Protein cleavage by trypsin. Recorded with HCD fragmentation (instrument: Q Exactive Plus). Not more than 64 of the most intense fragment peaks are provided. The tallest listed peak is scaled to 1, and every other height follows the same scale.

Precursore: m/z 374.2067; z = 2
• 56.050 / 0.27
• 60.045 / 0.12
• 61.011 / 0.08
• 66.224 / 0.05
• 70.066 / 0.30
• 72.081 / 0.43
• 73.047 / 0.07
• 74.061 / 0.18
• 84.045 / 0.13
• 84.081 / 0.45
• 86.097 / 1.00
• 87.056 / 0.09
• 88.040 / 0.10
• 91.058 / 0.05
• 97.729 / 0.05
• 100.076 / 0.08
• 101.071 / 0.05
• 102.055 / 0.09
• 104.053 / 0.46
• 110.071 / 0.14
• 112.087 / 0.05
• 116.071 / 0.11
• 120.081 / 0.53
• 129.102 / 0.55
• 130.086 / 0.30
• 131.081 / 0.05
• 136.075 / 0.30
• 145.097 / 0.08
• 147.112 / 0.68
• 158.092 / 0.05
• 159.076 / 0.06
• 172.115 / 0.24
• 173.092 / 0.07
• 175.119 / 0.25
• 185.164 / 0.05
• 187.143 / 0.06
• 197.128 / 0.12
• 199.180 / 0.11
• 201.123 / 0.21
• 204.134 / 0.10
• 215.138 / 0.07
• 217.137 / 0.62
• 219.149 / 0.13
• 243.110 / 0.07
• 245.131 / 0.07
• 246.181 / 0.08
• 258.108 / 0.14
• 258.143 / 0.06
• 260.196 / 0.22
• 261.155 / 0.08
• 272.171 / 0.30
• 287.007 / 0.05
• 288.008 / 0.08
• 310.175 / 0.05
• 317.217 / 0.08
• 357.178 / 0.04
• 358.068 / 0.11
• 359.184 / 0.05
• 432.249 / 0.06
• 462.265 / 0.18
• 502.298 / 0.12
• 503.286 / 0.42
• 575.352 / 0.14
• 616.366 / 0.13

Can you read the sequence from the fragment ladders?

The uncharged mass of the precursor at m/z 374.2067 (2+) is 746.399 Da.

y ions, from the C-terminus, starting at water plus a proton (19.018):
y1 147.112: +128.094 = K
y2 246.181: +99.069 = V
y3 317.217: +71.036 = A
y4 432.249: +115.032 = D
y5 503.286: +71.037 = A
y6 616.366: +113.080 = L/I
MH+ minus the last y ion: 131.04 = M

Peptide matched to the spectrum: MIADAVK, computed mass 746.400 Da. Caveat: nothing in these steps tells L from I.

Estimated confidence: firm, 99%
Annotated peaks: 86.097 [Imm-L/I], 147.112 [y1], 217.137 [a2], 129.102 [y1-H2O], 104.053 [Imm-M], 84.081 [Imm-K-NH3], 72.081 [Imm-V], 503.286 [y5], 130.086 [y1-NH3], 258.108 [ADA internal], 616.366 [y6], 88.040 [Imm-D], 317.217 [y3], 246.181 [y2], 245.131 [b2], 432.249 [y4], 357.178 [ADAV internal]